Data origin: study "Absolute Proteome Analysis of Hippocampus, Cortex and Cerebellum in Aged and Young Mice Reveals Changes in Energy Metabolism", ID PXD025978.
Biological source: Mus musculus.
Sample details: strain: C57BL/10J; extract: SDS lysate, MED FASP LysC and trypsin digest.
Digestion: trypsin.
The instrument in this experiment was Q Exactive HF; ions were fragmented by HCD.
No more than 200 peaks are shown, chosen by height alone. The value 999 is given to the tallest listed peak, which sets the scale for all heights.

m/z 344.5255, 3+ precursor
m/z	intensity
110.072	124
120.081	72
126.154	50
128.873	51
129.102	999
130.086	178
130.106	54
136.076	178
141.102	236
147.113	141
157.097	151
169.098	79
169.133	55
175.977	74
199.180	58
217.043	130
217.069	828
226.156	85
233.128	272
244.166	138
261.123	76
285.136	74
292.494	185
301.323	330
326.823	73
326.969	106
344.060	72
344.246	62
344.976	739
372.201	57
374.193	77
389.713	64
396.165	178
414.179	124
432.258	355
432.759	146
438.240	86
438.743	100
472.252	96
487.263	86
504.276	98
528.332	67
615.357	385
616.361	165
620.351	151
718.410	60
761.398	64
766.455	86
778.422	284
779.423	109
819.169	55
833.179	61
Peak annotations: 129.102 a2, 130.086 y1-NH3, 130.106 a2 iso1, 136.076 imm. Y, 147.113 y1, 157.097 b2, 226.156 a3, 244.166 y2, 292.494 y7 3+, 372.201 internal SQR, 389.713 y6 2+, 438.240 y7 2+, 528.332 y4, 615.357 y5, 616.361 y5 iso1, 761.398 y6-NH3, 778.422 y6, 779.423 y6 iso1
What it could be:
1) GVPYSQRPK [almost certain]
Molecular formula: C46H74N14O13
Mass error: -1.3 ppm
Matched intensity: 39%
Bonds covered: 6 of 8
Taxon: Mus musculus
Stretches of unproven order: G1-V2, Q6-R7